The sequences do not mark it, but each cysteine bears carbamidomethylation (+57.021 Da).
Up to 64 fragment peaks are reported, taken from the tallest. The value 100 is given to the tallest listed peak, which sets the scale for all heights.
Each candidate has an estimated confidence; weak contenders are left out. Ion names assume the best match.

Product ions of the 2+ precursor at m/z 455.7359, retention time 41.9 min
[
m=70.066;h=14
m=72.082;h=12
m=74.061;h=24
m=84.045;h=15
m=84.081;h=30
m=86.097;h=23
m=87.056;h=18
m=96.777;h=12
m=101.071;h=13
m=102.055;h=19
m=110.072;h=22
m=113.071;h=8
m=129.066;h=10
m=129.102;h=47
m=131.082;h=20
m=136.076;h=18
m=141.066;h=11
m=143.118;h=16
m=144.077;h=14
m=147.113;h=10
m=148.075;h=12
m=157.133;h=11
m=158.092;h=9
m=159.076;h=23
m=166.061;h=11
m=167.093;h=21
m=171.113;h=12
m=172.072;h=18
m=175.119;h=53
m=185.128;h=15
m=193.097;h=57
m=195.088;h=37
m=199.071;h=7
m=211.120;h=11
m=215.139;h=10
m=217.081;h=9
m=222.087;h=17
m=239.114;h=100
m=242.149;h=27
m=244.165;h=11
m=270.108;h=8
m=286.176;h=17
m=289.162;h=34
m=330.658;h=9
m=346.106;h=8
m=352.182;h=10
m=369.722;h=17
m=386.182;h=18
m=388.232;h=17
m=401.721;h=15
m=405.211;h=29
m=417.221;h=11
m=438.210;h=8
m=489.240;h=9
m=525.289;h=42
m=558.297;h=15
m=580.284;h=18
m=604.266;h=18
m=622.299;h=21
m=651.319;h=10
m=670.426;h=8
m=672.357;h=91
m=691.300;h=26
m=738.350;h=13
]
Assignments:
mz,ion
74.061,a1
110.072,imm. H
158.092,y1-NH3
175.119,y1
211.120,a2
239.114,b2
386.182,b3
405.211,y7 2+
525.289,y5
672.357,y6
Proposed sequence: THFAAAHR
Estimated confidence: 0.95
Modifications: none
Calculated monoisotopic mass: 909.4569 Da
Backbone bonds with an ion: 4 of 7
Measured neutral mass: 909.457 Da
Stretches of unproven order: A4-H7

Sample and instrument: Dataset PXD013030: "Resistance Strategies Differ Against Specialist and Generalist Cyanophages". Conditions of this sample: organism: Synechococcus; treatment: cyanophage infection. Proteolytic enzyme: trypsin. Spectra were acquired by HCD fragmentation; the instrument was Q Exactive.